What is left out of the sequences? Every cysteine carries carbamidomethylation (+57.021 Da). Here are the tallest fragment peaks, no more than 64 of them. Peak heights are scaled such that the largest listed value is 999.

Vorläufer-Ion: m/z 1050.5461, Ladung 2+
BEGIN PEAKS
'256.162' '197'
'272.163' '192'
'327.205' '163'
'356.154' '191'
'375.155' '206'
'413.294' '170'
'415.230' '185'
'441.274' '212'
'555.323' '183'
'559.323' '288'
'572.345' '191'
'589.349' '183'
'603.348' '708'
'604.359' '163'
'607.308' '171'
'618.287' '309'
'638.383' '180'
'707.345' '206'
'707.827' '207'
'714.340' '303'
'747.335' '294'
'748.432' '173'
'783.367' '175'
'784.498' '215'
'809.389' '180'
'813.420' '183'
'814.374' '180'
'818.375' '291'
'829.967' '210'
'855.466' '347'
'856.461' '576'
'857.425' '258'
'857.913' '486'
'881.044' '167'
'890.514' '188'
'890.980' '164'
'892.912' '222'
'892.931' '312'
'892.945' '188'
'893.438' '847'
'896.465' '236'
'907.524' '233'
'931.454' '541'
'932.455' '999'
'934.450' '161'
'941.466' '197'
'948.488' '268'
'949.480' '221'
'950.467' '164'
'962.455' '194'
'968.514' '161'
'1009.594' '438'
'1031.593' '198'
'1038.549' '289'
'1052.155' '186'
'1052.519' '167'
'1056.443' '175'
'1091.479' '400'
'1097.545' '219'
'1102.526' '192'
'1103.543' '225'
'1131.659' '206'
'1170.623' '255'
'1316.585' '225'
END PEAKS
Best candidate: MSASQLEALCPQVINAALAL, probability 80%
Neutral mass: 2099.078 Da
Matched peaks:
555.323,y(6)-NH3
572.345,y(6)
618.287,b(6)
747.335,b(7)
784.498,y(8)
818.375,b(8)
931.454,b(9)
1009.594,y(10)
1091.479,b(10)
1316.585,b(12)

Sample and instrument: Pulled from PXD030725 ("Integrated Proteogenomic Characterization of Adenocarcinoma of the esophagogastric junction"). The biological source of the sample is Homo sapiens. Experimental condition: material: esophagogastric junction tissue. Protein digestion was performed with trypsin. What were the spectra measured on? autoflex.